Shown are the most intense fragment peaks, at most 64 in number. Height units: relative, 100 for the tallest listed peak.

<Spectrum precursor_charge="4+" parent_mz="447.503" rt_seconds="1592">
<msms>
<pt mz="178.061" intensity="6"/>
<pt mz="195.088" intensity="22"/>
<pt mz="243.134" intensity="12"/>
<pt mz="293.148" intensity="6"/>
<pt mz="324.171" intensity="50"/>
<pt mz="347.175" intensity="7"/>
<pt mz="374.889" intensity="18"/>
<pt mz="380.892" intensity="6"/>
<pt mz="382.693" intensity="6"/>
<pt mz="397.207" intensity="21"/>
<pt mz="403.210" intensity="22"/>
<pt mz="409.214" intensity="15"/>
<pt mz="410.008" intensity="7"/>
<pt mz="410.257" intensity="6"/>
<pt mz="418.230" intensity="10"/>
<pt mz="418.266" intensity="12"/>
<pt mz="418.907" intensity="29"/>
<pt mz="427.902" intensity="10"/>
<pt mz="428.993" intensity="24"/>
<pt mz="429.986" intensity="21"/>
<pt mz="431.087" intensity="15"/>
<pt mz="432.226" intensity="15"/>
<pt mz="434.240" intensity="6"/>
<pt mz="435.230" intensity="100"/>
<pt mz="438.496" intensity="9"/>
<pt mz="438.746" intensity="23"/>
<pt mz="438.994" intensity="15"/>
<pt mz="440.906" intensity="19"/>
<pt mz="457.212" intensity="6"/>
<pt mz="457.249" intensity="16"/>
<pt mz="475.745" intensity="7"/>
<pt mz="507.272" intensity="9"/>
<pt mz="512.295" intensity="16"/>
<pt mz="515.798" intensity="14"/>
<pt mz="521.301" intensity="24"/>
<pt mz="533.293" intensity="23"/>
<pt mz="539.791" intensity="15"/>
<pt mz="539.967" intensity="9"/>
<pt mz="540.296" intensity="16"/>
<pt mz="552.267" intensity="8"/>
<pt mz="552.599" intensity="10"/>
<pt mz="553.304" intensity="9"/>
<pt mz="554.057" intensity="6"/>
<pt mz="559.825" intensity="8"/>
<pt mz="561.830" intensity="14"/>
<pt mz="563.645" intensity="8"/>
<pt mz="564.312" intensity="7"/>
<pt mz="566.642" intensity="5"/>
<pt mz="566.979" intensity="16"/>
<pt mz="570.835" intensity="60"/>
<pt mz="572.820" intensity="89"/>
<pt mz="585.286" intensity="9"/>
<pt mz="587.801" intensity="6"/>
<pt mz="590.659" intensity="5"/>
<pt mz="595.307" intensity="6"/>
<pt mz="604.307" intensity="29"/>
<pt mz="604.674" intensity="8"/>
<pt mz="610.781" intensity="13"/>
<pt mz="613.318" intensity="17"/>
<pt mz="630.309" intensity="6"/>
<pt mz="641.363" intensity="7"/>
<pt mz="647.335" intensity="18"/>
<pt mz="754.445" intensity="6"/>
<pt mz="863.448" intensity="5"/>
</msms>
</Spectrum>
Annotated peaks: 324.171 is y_6++, 380.892 is b_11+++, 397.207 is b_4-NH3, 418.266 is y_4, 418.907 is b_12+++, 457.249 is b_13+++, 512.295 is b_10-H2O++, 521.301 is b_10++, 533.293 is y_5, 561.830 is b_11-H2O++, 570.835 is b_11++, 630.309 is y_6-NH3, 647.335 is y_6
Assignment: EKVGKEGVITVNDGKTL, 90%
Chemical formula: C77H135N21O27; Cleavages seen: 4 of 16; Protein match: Mitochondrial chaperonin 60 (cpn60C, I2FKQ9); Protein positions: 194-210; Species: Chlamydomonas reinhardtii; Specificity: one end was not made by the enzyme; Residues whose order the peaks leave open: E1-T10, G14-L17

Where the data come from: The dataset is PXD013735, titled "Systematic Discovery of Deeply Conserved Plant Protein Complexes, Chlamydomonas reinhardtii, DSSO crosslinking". The sample analysed here came from Chlamydomonas reinhardtii. Proteolytic enzyme: chymotrypsin. Note that the data were acquired on Orbitrap Fusion Lumos with CID fragmentation.